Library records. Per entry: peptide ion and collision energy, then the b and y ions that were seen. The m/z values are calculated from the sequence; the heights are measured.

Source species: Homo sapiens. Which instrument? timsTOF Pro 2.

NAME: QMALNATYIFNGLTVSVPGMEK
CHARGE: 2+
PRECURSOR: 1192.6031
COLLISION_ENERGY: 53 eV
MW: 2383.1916
'331.143': 65 "b3"; '464.217': 65 "y4"; '561.270': 100 "y5"; '730.355': 65 "b7"; '747.371': 47 "y7"
'1231.635': 40 "y12"
END

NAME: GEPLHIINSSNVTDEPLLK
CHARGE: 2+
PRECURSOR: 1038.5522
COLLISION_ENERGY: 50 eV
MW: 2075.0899
'470.334': 100 "y4"; '534.267': 40 "b5"; '599.376': 29 "y5"; '647.351': 53 "b6"; '760.435': 25 "b7"
'961.510': 7 "b9"; '1429.753': 52 "y13"; '1606.771': 33 "b15"
END

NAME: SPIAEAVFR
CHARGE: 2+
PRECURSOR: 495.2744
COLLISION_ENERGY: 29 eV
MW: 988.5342
'298.176': 18 "b3"; '322.187': 11 "y2"; '369.213': 10 "b4"; '421.256': 16 "y3"; '492.293': 18 "y4"
'621.336': 59 "y5"; '692.373': 100 "y6"; '805.457': 78 "y7"; '815.430': 22 "b8"; '902.509': 17 "y8"
END